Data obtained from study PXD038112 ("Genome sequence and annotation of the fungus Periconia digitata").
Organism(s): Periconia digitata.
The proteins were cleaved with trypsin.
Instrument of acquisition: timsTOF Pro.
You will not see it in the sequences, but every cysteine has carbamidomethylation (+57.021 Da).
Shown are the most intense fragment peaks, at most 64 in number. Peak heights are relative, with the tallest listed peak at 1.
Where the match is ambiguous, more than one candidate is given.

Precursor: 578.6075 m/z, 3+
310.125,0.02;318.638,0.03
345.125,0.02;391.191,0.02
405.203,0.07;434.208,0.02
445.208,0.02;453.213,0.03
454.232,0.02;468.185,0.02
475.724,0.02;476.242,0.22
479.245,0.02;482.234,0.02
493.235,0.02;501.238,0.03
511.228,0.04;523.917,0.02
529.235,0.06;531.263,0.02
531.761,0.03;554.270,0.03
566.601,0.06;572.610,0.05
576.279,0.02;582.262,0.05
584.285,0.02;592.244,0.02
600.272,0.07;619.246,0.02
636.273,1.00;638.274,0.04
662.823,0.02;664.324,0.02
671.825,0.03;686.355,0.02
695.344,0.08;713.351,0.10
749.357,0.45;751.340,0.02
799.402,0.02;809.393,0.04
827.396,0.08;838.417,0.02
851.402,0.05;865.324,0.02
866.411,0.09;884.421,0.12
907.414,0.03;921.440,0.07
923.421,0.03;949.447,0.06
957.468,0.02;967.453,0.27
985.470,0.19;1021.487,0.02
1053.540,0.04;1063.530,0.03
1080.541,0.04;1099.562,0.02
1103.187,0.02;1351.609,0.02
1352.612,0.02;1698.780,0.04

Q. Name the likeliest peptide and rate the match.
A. EYVHALNGTLCATER (99%)

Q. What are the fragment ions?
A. y5-NH3²⁺ (310.125), y5²⁺ (318.638), y3 (405.203), b8-NH3²⁺ (434.208), y8-H2O²⁺ (445.208), y4 (476.242), b9²⁺ (493.235), a4 (501.238), b4-H2O (511.228), b4 (529.235), parent-H2O³⁺ (572.610), b5-H2O (582.262), b5 (600.272), y5-NH3 (619.246), y5 (636.273), y12-H2O²⁺ (662.823), y12²⁺ (671.825), b6-H2O (695.344), b6 (713.351), y6 (749.357), a7 (799.402), b7-H2O (809.393), b7 (827.396), b8-H2O (866.411), b8 (884.421), y8 (907.414), a9 (957.468), b9-H2O (967.453), b9 (985.470), b10-H2O (1080.541)

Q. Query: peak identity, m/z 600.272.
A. The signal at m/z 600.272 corresponds to b5, namely the first 5 residues (EYVHA), charge 1+.

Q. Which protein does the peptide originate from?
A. serine--tRNA ligase (PDIGIT_LOCUS6371, A0A9W4XIY0), residues 417 to 431.

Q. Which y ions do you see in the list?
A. y3, y4, y5, y6, y8 and y12.

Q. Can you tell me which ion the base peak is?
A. The peak at m/z 636.273 comes from y5, that is, the last 5 residues (CATER), charge 1+.